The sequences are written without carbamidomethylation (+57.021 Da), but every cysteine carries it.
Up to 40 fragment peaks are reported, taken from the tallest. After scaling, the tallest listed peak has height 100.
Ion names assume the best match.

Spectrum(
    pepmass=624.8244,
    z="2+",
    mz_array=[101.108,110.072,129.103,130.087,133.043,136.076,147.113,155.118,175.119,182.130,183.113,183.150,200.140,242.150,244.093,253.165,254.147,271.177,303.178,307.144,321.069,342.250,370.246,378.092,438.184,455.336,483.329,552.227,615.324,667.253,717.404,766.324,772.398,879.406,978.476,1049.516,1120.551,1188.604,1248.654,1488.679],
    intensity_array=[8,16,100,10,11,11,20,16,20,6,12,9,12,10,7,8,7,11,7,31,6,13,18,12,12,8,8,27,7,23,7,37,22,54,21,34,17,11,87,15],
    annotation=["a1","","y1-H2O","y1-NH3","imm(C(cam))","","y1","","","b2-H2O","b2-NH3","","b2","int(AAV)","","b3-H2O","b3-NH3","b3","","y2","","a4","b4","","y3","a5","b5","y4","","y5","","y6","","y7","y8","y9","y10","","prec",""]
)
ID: KAAVIVDNMCK [0.99]
Modifications: only the fixed ones
Molecular formula: C52H93N15O16S2
Calculated monoisotopic mass: 1247.6366 Da
Precursor mass error: -1.9 ppm
Bond coverage: 10 of 10
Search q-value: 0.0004
Protein match: Elongation factor 3 (SMACR_03040, A0A8S8ZNZ7)
Residues: 271-281
Species: Sordaria macrospora

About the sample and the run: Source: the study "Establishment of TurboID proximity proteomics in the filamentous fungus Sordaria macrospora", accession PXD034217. Source organism: Sordaria macrospora. The sample: material: mycelium; medium: Sordaria Westergaard's medium with 50 nM biotin and 40 mg/L arginine; time: 4 days growth; treatment: biotin boost 10 µM, 30 min; extract: biotin affinity purification (Strep-Tactin). Proteins were proteolysed with trypsin. Instrument for these spectra: Q Exactive HF. The peak lists were processed by MaxQuant, which moves fragments of known charge to their 1+ m/z.